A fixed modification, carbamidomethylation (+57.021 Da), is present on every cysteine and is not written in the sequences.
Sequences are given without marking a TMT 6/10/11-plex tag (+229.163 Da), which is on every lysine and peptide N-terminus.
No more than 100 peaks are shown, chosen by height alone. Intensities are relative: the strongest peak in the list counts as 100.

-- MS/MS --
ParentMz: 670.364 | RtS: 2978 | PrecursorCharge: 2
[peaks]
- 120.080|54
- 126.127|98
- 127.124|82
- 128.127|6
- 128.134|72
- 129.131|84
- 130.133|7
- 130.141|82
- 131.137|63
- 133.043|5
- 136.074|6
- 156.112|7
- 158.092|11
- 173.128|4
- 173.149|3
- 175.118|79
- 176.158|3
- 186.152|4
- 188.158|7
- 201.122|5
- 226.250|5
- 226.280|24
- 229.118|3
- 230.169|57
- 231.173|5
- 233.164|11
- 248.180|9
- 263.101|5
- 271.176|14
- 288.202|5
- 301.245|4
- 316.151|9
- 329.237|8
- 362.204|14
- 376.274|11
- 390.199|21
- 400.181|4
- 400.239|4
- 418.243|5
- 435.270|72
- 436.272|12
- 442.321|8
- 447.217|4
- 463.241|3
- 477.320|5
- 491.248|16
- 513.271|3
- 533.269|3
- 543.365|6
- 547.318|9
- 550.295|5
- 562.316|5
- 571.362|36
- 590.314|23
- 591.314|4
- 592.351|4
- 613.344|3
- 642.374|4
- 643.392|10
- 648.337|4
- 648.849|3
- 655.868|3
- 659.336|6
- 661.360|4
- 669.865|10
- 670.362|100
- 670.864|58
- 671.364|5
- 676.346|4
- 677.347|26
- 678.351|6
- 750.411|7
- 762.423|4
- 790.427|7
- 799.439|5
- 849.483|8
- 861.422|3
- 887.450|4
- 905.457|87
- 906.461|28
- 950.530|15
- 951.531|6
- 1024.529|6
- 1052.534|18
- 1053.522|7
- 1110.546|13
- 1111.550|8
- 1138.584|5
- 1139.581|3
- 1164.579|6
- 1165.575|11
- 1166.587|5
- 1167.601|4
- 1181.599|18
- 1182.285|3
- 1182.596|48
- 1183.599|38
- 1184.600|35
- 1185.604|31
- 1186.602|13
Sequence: CTVSLDFIR (near certain, 99%)
PTMs: only the fixed ones | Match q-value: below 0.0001 | Source protein: Origin recognition complex subunit 5 (ORC5, O43913) | Neutral mass: 1338.713 Da
Interpreted peaks:
precursor²⁺	670.362
tag reporter	126.127
b6	905.457
tag reporter	129.131
tag reporter	127.124
tag reporter	130.141
y1	175.118
tag reporter	128.134
y3	435.270
tag reporter	131.137
precursor²⁺ isotope	670.864
tag ion	230.169
immonium F	120.080
b6 isotope	906.461
b4	677.347
b3	590.314
b1	390.199
b7	1052.534
b2	491.248
y8	950.530
y2-NH3	271.176
a1	362.204
y3 isotope	436.272
y1-NH3	158.092
SLD internal	316.151
y7	849.483
tag reporter	130.133
b5	790.427
y6	750.411
tag reporter	128.127
b4 isotope	678.351
b4-H2O	659.336
y8 isotope	951.531
a7	1024.529
precursor²⁺ 2nd isotope	671.364
TV internal	201.122
y4	550.295
tag ion isotope	231.173
DF internal	263.101
immonium C(cam)	133.043
a3	562.316
y2	288.202
y3-NH3	418.243
TV-CO internal	173.128
b3 isotope	591.314
precursor-H2O²⁺	661.360
b6-H2O	887.450
y4-NH3	533.269
LD internal	229.118

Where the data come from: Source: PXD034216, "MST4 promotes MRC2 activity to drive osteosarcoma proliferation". The sample was obtained from Homo sapiens. Sample details: strain: SaOS-2; material: osteosarcoma cells; tmt mix: MST4 overexpression and empty vector control, three replicates each. The protease used was trypsin. Peptides were fragmented with HCD and the spectra were recorded on Orbitrap Fusion.